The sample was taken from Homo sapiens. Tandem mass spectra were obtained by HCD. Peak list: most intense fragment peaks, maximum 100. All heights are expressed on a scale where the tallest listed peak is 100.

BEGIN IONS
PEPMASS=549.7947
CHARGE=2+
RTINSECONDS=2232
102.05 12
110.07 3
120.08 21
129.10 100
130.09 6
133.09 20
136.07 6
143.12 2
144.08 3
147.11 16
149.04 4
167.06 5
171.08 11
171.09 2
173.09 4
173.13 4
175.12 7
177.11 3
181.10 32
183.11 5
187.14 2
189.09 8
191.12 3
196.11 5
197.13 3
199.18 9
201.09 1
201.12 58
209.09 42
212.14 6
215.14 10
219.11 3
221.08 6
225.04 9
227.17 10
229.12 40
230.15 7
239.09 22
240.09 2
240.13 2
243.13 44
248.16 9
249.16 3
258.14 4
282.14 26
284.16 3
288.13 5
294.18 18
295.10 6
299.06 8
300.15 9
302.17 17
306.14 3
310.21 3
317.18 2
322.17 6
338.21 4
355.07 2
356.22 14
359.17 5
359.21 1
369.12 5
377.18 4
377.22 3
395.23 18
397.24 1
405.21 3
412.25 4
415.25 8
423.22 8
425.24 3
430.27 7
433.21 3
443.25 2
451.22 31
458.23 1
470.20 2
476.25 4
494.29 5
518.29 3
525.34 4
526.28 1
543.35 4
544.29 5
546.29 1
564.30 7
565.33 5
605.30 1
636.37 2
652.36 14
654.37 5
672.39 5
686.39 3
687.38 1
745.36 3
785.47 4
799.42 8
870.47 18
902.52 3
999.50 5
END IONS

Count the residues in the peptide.
The peptide is 10 residues long.

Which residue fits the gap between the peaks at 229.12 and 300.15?
The spacing of 71.03 matches alanine (A), whose residue mass is 71.04.

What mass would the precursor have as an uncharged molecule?
Evaluating 2 × (m/z − 1.00728) gives 1097.575 Da.

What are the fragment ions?
147.11 [y1]; 248.16 [y2]; 395.23 [y3]; 494.29 [y4]; 565.33 [y5]; 652.36 [y6]; 799.42 [y7]; 870.47 [y8]; 999.50 [y9]; 229.12 [b2]; 300.15 [b3]; 605.30 [b6]; 129.10 [y1-H2O]; 130.09 [y1-NH3]; 230.15 [y2-H2O]; 377.22 [y3-H2O]; 282.14 [b3-H2O]; 201.12 [a2]; 240.13 [SAV-H2O internal]; 258.14 [SAV internal]; 288.13 [AFS-H2O internal]; 306.14 [AFS internal]; 377.18 [AFSA internal]; 405.21 [FSAV internal]; 102.05 [immonium E]; 120.08 [immonium F]

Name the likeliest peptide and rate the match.
VEAFSAVFTK, probability 99%

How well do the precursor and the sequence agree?
That is an error of -0.8 ppm, since the calculated m/z is 549.7951.

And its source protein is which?
Patatin-like phospholipase domain-containing protein 6 (PNPLA6, Q8IY17), residues 298 to 307.

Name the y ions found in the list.
y1, y2, y3, y4, y5, y6, y7, y8 and y9.

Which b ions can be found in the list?
b2, b3 and b6.